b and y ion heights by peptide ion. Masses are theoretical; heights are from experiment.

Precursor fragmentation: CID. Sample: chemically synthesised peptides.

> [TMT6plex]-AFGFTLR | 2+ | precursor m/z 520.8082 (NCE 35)
(175.119, 40) y1
(288.203, 7) y2
(301.207, 30) b1
(389.251, 3) y3
(448.276, 18) b2
(505.297, 18) b3
(536.319, 4) y4
(593.341, 20) y5
(652.366, 52) b4
(740.409, 52) y6
(753.413, 100) b5
(866.497, 53) b6

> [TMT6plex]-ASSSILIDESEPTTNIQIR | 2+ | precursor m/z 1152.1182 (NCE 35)
(388.239, 5) b2
(416.262, 3) y3
(475.271, 9) b3
(529.346, 4) y4
(562.303, 25) b4
(643.389, 7) y5
(644.331, 2) y11^2+
(675.387, 43) b5
(744.436, 6) y6
(788.472, 61) b6
(845.484, 2) y7
(901.556, 44) b7
(942.537, 100) y8
(1016.583, 98) b8
(1071.579, 15) y9
(1158.611, 18) y10
(1232.657, 12) b10
(1287.654, 89) y11
(1361.700, 50) b11
(1402.681, 59) y12
(1515.765, 34) y13
(1559.800, 3) b13
(1628.849, 39) y14
(1660.848, 2) b14
(1741.933, 8) y15
(1774.891, 3) b15
(1828.965, 8) y16
(1887.975, 4) b16
(1915.997, 4) y17